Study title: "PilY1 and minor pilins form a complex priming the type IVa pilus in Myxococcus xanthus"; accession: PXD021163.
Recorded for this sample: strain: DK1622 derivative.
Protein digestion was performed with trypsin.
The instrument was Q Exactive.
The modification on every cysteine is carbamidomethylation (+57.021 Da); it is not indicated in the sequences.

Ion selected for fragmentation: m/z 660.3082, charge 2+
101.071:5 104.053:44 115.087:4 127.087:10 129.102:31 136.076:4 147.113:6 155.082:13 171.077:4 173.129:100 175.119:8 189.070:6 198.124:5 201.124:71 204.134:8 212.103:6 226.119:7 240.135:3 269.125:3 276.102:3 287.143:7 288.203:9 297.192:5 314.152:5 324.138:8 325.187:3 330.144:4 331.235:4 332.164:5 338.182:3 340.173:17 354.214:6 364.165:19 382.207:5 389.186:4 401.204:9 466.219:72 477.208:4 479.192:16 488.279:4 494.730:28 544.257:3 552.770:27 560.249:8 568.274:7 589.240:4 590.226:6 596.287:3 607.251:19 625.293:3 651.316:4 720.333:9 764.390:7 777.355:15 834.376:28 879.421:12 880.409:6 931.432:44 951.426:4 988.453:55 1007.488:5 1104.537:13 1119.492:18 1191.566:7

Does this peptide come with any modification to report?
No modification to report.

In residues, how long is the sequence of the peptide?
Its length is 13 residues.

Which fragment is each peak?
147.113  y1 +K
204.134  y2 +G
364.165  y3 +C
479.192  y4 +D
607.251  y5 +Q
720.333  y6 +I
777.355  y7 +G
834.376  y8 +G
931.432  y9 +P
466.219  y9 2+
988.453  y10 +G
494.730  y10 2+
1119.492  y11 +M
560.249  y11 2+
201.124  b2 +SL
332.164  b3 +M
389.186  b4 +G
129.102  y1-H2O
589.240  y5-H2O
590.226  y5-NH3
314.152  b3-H2O
173.129  a2
127.087  internal GP-CO
155.082  internal GP
189.070  internal MG
212.103  internal GPG
269.125  internal GPGG
325.187  internal PGGI
568.274  internal PGGIQD
101.071  Q immonium
104.053  M immonium

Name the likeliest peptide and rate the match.
SLMGPGGIQDCGK (0.99)

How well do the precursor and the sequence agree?
The calculated m/z is 660.3078, so the error is +0.7 ppm.

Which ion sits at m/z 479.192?
m/z 479.192 is due to y4, that is, the last 4 residues (DCGK), charge 1+.

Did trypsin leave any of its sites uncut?
Zero missed sites.